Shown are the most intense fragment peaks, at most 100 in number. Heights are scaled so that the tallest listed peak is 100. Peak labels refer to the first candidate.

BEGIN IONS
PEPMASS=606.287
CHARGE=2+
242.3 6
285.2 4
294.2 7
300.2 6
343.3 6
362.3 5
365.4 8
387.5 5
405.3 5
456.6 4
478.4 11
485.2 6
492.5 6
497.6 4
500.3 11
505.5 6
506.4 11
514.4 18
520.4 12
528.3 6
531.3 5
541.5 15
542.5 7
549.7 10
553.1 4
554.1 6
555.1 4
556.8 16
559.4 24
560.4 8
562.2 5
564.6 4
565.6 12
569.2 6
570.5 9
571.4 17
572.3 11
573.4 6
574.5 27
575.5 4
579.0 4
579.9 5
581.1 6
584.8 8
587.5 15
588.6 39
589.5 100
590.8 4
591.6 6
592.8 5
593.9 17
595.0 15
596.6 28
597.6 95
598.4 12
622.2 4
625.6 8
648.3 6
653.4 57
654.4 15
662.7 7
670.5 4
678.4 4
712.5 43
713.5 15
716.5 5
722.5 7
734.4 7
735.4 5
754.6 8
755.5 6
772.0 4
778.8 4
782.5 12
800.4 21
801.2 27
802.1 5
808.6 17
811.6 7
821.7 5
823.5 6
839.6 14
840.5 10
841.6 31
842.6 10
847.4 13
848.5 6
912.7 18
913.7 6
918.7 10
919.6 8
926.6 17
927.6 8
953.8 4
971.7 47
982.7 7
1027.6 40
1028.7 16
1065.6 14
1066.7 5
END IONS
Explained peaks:
* 294.2 = y2
* 300.2 = b3
* 343.3 = a4
* 365.4 = y3
* 478.4 = y4
* 500.3 = b5
* 514.4 = y9++
* 559.4 = a6
* 587.5 = b6
* 597.6 = precursor-H2O++
* 712.5 = y6
* 713.5 = y6 isotope
* 716.5 = b7-H2O
* 734.4 = b7
* 823.5 = y7-H2O
* 841.6 = y7
* 842.6 = y7 isotope
* 847.4 = b8
* 848.5 = b8 isotope
* 912.7 = y8
* 913.7 = y8 isotope
* 918.7 = b9
* 1027.6 = y9
* 1028.7 = y9 isotope
* 1065.6 = b10
* 1066.7 = b10 isotope
Peptide: LADAESM(ox)LAM(ox)K (very strong, 99%)
Modified residues: oxidation on M7 and oxidation on M10
Theoretical neutral mass: 1210.5574 Da
Measured neutral mass: 1210.559 Da
Residues the ladder does not order: L1-A2

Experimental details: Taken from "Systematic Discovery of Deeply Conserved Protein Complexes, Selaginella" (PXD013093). Organism(s): Selaginella moellendorffii. Protease: trypsin. Measured on Orbitrap Fusion Lumos. Expect fragment mass errors of up to 0.5 m/z.